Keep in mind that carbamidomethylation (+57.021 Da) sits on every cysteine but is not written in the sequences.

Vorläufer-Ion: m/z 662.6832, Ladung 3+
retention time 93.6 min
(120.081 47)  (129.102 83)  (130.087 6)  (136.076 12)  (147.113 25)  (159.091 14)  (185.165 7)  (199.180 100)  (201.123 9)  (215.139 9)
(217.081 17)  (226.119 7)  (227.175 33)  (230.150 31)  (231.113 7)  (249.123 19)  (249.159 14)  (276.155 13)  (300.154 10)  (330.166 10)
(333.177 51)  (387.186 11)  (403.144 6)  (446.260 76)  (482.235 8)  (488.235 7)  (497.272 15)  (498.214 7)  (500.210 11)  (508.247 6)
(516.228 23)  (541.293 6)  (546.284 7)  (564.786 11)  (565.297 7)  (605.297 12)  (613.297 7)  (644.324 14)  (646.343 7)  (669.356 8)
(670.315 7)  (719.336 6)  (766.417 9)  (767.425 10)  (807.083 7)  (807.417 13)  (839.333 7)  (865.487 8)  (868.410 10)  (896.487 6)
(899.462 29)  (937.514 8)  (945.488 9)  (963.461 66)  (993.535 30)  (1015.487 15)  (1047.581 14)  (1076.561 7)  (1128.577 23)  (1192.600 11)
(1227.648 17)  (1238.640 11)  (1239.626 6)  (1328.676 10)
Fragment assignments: 147.113: y1 +K, 896.487: y8, 993.535: y9 +P, 497.272: y9(2+), 1238.640: y12 +GST, 669.356: y13(2+) +V, 129.102: y1-18, 130.087: y1-17, 249.123: a2, 120.081: Imm-F
Match: EFSATIVGSTPEELAAHVK [90%]
Elemental formula: C88H140N22O30
Matched intensity: 23%
Bond coverage: 5 of 18
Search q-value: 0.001
Measured neutral mass: 1985.028 Da
Likely interfering peptide: LLTGERPEPTFLVTKPFNPDM(ox)VK [z=4] - 227.175: b2, 508.247: y4, 605.297: y5, 719.336: y6, 963.461: y8, 1192.600: y10

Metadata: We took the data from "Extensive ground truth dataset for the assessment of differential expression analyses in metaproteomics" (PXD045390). Cleavage enzyme: trypsin. Data were collected with HCD fragmentation on Orbitrap Exploris 480.